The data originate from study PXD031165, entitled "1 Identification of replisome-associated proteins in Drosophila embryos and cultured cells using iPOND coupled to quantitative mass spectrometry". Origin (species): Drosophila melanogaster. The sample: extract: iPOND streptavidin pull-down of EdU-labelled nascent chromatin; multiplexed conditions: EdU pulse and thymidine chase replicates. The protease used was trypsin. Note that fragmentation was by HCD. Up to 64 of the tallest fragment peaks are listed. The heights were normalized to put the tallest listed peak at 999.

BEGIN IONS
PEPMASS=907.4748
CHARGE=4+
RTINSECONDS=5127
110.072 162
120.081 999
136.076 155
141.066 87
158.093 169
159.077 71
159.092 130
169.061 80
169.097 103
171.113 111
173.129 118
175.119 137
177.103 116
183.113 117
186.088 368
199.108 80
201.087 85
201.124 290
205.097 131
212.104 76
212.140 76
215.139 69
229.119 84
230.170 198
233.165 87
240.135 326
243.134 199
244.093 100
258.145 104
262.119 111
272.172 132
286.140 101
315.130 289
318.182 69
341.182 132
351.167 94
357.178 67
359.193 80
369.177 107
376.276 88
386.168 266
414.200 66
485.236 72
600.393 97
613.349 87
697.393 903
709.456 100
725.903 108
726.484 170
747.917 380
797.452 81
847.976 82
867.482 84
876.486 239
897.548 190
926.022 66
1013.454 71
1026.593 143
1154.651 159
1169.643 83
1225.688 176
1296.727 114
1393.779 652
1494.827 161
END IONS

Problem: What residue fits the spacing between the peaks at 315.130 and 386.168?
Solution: Gap 71.038: alanine (A), residue mass 71.037.

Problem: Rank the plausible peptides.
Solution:
#1 NAEAVDGLQDLGFGFIEVGTVTPAAQEGNPK[+229.1629]PR (prob. 99%)

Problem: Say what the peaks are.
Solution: 175.119 y1, 272.172 y2, 726.484 y4, 897.548 y6, 1026.593 y7, 1154.651 y8, 1225.688 y9, 613.349 y9(2+), 1296.727 y10, 1393.779 y11, 697.393 y11(2+), 1494.827 y12, 747.917 y12(2+), 797.452 y13(2+), 847.976 y14(2+), 876.486 y15(2+), 926.022 y16(2+), 186.088 b2, 315.130 b3, 386.168 b4, 485.236 b5, 1013.454 b10, 709.456 y4-NH3, 867.482 y15-H2O(2+), 169.061 b2-NH3, 158.093 a2, 141.066 internal-GT-H2O, 159.077 internal-GT, 169.097 internal-PA, 171.113 internal-AV, 173.129 internal-TV-CO, 177.103 internal-GF-CO, 183.113 internal-TV-H2O, 199.108 internal-TP, 201.087 internal-AE, 201.124 internal-TV, 205.097 internal-GF, 212.104 internal-NP, 215.139 internal-IE-CO, 229.119 internal-DL, 240.135 internal-PAA, 243.134 internal-IE, 244.093 internal-QD, 258.145 internal-VGT, 262.119 internal-GFG, 286.140 internal-AVD, 318.182 internal-LGF, 341.182 internal-TPAA, 357.178 internal-LQD, 359.193 internal-GTVT, 414.200 internal-DGLQ, 120.081 Imm-F, 230.170 cleaved tag

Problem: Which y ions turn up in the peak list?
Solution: y1, y2, y4, y6, y7, y8, y9, y10, y11, y12, y13, y14, y15 and y16.

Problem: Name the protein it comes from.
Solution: Dihydroorotate dehydrogenase (quinone), mitochondrial (Dhod, P32748), residues 108 to 140.

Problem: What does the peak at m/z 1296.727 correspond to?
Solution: Ion: y10. m/z: 1296.727. Corresponds to the last 10 residues (AAQEGNPKPR), charge 1+.